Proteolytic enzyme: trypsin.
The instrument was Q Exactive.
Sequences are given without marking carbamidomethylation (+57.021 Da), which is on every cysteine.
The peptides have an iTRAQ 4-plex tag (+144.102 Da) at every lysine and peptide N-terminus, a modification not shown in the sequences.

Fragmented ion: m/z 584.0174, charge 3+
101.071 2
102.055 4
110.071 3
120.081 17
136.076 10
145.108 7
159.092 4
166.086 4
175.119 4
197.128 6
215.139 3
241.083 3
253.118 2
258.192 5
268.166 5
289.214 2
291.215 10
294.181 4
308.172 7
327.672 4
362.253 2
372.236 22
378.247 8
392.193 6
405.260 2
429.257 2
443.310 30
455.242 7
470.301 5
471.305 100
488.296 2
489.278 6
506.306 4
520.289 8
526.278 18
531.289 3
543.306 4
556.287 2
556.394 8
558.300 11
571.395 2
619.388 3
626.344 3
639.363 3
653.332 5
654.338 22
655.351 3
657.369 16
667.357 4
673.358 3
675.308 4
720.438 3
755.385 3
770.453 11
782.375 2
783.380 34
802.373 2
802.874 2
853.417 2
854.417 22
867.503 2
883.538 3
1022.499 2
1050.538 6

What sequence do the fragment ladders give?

The precursor has m/z 584.0174 and charge 3+, which gives a neutral mass of 1749.030 Da.

For the y series, read from the C-terminus and start from water plus a proton (19.018):
y1 291.215: +272.197 = K(+144.10)
y2 378.247: +87.032 = S
y3 506.306: +128.059 = Q
y4 619.388: +113.082 = L/I
y5 720.438: +101.050 = T
y6 867.503: +147.065 = F
End of the y ladder to MH+: 882.53 = an unresolved gap

The b series goes from the N-terminus, and its starting value is a proton (1.007):
b ion 429.257: +428.250 = a gap, perhaps Q + R, after taking off the terminal +144.10
b ion 558.300: +129.043 = E
b ion 657.369: +99.069 = V
b ion 770.453: +113.084 = L/I
b ion 883.538: +113.085 = L/I

Reading, N- to C-terminus: [428.250]EVLLFTLQSK (unresolved stretches are given as masses). Mass does not tell L from I, so L stands for either.

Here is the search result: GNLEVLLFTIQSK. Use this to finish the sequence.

428.250 Da is (+144.10)-GNL, whose residues add up to 428.251.
Peptide mass: 1749.028 Da (calculated).

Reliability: 0.99
What each peak is: 120.081 imm F | 657.369 b5 | 558.300 b4 | 770.453 b6 | 291.215 y1 | 378.247 y2 | 145.108 intact tag | 489.278 y3-NH3 | 506.306 y3 | 102.055 imm E | 619.388 y4 | 883.538 b7 | 720.438 y5 | 639.363 b5-H2O | 867.503 y6 | 488.296 y3-H2O | 429.257 b3 | 101.071 imm Q